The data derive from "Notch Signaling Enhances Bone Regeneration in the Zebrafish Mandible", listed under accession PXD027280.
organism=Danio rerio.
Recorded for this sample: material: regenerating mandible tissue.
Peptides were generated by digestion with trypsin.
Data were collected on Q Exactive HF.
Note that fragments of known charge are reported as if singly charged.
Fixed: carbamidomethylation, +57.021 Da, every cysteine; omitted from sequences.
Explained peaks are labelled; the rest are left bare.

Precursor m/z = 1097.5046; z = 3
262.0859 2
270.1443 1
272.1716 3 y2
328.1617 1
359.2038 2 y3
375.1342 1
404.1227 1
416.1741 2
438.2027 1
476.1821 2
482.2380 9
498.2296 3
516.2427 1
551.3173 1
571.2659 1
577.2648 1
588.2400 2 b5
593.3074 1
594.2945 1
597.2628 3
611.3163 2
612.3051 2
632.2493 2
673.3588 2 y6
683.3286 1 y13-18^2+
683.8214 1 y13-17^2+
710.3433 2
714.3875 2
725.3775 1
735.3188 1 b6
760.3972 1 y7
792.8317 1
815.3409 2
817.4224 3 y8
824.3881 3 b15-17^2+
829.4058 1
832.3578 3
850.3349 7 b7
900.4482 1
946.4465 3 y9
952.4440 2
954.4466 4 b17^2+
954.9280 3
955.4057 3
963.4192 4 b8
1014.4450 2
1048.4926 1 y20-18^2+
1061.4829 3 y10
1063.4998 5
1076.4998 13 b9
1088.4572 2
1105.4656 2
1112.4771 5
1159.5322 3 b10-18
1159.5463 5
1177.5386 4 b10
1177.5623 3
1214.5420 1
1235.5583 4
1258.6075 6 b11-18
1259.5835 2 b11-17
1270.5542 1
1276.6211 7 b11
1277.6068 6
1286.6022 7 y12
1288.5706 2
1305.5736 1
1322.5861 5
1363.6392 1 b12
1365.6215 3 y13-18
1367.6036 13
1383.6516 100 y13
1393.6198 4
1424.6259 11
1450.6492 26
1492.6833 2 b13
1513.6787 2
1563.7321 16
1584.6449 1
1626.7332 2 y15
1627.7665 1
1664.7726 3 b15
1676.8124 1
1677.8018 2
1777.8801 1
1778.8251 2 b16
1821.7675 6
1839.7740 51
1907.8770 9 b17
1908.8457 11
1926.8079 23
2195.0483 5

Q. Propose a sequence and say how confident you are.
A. RDNSDFDLLTVSETANEPPQDEGSSLNSPR, high, 99%

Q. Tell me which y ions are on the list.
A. y2, y3, y6, y7, y8, y9, y10, y12, y13 and y15.

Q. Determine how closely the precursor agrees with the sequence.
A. Since the calculated m/z is 1097.5063, the error works out to -1.6 ppm.

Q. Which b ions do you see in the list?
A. b5, b6, b7, b8, b9, b10, b11, b12, b13, b15, b16 and b17.